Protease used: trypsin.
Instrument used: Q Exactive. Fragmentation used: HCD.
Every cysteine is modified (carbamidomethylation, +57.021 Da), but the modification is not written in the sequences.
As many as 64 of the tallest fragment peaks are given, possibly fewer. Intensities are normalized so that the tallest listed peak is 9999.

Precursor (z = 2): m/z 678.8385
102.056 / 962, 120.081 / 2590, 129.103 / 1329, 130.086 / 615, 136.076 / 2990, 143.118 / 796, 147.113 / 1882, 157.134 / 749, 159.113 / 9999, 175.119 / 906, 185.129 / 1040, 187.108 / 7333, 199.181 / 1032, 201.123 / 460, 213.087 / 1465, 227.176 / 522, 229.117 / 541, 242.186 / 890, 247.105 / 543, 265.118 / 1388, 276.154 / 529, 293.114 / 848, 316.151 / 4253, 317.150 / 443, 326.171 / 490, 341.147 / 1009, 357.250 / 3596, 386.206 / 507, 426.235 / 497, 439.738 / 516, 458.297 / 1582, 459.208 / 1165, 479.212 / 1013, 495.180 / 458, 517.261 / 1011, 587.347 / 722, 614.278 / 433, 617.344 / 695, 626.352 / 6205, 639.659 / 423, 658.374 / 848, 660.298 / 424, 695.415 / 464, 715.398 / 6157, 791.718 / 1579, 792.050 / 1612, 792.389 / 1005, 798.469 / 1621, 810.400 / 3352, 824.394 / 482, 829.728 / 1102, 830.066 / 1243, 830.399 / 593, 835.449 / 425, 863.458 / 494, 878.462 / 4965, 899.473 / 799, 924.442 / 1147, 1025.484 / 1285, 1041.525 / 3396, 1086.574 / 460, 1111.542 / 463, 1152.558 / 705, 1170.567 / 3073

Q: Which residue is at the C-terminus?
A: K (lysine).

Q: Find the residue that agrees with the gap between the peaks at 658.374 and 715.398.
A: They sit 57.024 apart, and that matches glycine (G) (residue mass 57.021).

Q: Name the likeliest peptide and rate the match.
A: {"SVEYYGAETPLK": "high"}

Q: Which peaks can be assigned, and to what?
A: 147.113 y(1) +K, 357.250 y(3) +PL, 458.297 y(4) +T, 658.374 y(6) +AE, 715.398 y(7) +G, 878.462 y(8) +Y, 439.738 y(8)^2, 1041.525 y(9) +Y, 1170.567 y(10) +E, 187.108 b(2) +SV, 316.151 b(3) +E, 479.212 b(4) +Y, 129.103 y(1)-H2O, 130.086 y(1)-NH3, 242.186 y(2)-H2O, 1152.558 y(10)-H2O, 159.113 a(2), 201.123 internal-VE-CO, 229.117 internal-VE, 265.118 internal-EY-CO, 293.114 internal-EY, 102.056 immonium E, 136.076 immonium Y

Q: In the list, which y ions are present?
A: y1, y3, y4, y6, y7, y8, y9 and y10.

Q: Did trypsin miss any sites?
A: The peptide contains none.

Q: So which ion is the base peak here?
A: The ion observed at m/z 159.113 is a(2). It represents the first 2 residues (SV), charge 1+, minus CO.